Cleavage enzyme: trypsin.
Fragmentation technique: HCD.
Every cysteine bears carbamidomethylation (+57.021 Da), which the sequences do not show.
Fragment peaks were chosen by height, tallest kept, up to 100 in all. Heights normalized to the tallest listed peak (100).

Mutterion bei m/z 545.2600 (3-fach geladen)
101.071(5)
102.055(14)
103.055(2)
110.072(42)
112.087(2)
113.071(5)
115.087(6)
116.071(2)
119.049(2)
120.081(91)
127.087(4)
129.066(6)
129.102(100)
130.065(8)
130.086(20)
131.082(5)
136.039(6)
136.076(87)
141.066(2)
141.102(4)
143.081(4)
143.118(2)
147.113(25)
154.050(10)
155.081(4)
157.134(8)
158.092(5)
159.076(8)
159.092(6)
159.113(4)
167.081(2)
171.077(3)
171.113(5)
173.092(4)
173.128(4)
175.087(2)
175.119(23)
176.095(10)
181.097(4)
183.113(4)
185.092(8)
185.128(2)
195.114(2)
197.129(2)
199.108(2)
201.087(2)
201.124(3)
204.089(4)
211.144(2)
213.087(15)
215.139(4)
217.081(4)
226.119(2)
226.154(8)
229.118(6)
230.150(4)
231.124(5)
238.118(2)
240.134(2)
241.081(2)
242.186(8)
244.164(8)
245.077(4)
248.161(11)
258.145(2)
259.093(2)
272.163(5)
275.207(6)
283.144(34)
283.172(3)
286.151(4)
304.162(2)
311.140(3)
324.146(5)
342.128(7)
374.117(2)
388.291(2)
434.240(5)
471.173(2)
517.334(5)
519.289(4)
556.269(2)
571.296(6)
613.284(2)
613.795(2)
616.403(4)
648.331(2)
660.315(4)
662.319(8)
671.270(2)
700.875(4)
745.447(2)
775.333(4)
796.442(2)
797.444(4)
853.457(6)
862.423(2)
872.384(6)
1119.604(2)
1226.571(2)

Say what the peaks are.
147.113  y1 +K
248.161  y2 +T
434.240  y3 +W
571.296  y4 +H
286.151  y4(2+)
796.442  y6 +PK
853.457  y7 +G
1226.571  y10 +DEE
613.795  y10(2+)
662.319  y11(2+) +P
311.140  b2 +FY
129.102  y1-18
130.086  y1-17
230.150  y2-18
116.071  y2-17(2+)
283.144  a2
127.087  int GP-28
155.081  int GP
185.092  int PD-28
213.087  int PD
217.081  int DE-28
226.154  int PK
241.081  int EE-18
245.077  int DE
259.093  int EE
324.146  int HW
342.128  int PDE
374.117  int DEE
471.173  int PDEE
102.055  imm(E)
110.072  imm(H)
120.081  imm(F)
136.076  imm(Y)
159.092  imm(W)

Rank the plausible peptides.
FYPDEEGPKHWTK (secure)

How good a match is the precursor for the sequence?
The calculated m/z comes out at 545.2597, for an error of +0.6 ppm.

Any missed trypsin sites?
1 in total, after K9.